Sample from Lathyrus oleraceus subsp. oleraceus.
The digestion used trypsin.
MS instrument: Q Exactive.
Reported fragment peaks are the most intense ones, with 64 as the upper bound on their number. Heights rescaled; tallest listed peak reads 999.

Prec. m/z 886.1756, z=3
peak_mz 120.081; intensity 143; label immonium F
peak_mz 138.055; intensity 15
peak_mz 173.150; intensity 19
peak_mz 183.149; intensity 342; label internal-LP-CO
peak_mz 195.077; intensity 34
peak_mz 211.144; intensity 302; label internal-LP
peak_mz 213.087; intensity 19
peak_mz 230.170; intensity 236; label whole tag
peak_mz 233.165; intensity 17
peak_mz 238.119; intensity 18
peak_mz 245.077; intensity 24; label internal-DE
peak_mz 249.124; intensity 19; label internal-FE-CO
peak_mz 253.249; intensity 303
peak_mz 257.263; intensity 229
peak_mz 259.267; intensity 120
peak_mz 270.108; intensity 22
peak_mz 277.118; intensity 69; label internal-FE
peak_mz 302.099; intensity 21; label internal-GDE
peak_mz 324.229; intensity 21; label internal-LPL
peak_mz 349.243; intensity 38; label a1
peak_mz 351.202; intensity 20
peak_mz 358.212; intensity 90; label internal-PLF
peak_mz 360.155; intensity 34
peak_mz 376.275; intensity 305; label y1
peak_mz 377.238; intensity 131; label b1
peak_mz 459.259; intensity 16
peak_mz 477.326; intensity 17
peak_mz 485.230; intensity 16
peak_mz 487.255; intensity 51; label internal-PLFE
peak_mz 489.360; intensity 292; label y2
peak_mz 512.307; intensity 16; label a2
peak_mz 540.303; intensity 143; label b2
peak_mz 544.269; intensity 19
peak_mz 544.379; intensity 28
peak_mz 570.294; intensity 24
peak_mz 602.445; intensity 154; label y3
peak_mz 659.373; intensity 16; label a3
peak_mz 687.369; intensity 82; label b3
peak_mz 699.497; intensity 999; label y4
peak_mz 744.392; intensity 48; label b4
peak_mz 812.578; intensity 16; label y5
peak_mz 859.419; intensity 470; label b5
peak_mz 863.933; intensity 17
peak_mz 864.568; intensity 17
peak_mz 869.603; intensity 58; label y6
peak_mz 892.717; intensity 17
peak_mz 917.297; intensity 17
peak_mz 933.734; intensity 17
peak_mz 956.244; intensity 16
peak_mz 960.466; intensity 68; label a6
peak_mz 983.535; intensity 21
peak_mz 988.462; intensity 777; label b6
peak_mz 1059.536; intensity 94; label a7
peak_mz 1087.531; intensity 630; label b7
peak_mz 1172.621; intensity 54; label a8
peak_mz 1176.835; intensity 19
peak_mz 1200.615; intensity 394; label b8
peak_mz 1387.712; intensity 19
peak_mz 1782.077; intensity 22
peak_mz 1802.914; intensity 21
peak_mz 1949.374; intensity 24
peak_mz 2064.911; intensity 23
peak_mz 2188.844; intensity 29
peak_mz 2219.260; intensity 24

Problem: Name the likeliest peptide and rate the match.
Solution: [+229.1629]-FYFGDEVLPLFETGIPLLK[+229.1629], probability 99%

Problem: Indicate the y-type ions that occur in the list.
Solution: y1, y2, y3, y4, y5 and y6.